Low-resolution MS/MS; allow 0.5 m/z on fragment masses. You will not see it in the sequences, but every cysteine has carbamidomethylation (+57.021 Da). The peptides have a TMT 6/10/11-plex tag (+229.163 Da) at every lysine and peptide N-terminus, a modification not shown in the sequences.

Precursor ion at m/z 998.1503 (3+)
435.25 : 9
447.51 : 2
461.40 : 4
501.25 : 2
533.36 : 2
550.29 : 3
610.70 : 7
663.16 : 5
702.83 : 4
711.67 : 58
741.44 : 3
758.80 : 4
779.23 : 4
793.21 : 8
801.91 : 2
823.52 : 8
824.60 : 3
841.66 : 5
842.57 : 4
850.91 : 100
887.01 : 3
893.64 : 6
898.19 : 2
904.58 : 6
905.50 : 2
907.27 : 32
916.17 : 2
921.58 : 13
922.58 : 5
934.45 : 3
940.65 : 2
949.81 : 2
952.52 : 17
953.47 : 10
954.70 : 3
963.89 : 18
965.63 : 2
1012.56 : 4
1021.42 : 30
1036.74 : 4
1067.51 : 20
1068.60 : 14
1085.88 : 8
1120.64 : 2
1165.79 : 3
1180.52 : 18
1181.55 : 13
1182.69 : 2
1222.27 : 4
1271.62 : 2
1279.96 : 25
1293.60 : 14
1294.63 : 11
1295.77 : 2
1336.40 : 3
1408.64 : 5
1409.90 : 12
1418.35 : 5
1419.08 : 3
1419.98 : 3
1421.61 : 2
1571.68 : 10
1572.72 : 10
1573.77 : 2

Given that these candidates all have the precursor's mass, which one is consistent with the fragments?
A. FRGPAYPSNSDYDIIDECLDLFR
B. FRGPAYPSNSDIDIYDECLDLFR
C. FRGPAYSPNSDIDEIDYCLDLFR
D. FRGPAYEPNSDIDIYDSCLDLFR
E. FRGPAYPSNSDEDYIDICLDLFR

Select A (FRGPAYPSNSDYDIIDECLDLFR). Matching b and y ions: 29 for A, 24 for B, 20 for C, 15 for D and 20 for E.

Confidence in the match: 99%
Peak annotations:
435.25: y3
461.40: b6++
533.36: b2
550.29: y4
711.67: b11++
741.44: b5-NH3
793.21: b12++
823.52: y6
824.60: y6 isotope
904.58: b6-NH3
905.50: b6-NH3 isotope
907.27: b14++
921.58: b6
922.58: b6 isotope
934.45: y7-H2O
952.52: y7
953.47: y7 isotope
963.89: b15++
1021.42: b16++
1036.74: y17++
1067.51: y8
1068.60: y8 isotope
1165.79: b18++
1180.52: y9
1181.55: y9 isotope
1279.96: b20++
1293.60: y10
1294.63: y10 isotope
1336.40: b21++
1408.64: y11
1409.90: b22++
1421.61: b11
1571.68: y12
1572.72: y12 isotope